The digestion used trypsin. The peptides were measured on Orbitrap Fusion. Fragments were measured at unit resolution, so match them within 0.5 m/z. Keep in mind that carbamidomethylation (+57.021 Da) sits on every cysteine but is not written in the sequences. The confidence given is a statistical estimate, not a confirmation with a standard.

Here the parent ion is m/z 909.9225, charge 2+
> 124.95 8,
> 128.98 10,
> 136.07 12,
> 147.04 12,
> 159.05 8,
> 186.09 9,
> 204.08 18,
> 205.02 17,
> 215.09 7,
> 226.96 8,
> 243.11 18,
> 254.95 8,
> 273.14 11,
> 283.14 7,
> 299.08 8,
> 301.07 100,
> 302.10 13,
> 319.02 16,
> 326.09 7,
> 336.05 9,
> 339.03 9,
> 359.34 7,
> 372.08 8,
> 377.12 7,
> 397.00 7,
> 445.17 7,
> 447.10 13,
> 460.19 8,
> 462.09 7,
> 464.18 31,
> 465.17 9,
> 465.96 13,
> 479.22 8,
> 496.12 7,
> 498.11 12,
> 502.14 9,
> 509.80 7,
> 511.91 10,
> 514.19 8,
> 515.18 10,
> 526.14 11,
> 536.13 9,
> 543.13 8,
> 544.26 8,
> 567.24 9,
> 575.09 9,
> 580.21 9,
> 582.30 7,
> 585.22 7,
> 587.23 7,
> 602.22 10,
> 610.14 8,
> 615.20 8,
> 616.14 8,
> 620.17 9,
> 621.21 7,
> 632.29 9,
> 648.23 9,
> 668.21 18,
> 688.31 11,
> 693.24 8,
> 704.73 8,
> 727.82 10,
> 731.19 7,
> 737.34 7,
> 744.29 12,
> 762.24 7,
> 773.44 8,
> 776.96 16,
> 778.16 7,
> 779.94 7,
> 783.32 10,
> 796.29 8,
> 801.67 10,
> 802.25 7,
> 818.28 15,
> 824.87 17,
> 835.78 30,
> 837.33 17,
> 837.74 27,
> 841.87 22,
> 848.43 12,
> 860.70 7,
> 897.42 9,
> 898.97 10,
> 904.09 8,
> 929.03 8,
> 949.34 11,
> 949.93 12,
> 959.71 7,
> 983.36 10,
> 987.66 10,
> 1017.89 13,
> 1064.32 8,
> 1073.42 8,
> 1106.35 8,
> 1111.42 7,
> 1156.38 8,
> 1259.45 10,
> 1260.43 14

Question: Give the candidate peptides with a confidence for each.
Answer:
- GM[Oxidation]NQLFESIDGFYPGK (confidence 99%)

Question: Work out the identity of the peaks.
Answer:
- y1-H2O, 128.98
- imm Y, 136.07
- y1, 147.04
- y2-H2O, 186.09
- y2, 204.08
- b2, 205.02
- y3-H2O, 283.14
- y3 or b3-H2O, 301.07
- b3, 319.02
- b4, 447.10
- y4, 464.18
- y4 isotope, 465.17
- b5-NH3, 543.13
- y6, 668.21
- y7, 783.32
- b7-H2O, 818.28
- y9, 983.36
- y11, 1259.45

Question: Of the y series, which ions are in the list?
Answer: y1, y2, y4, y6, y7, y9 and y11.

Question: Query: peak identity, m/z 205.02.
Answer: mz=205.02; ion=b2; description=the first 2 residues (GM), charge 1+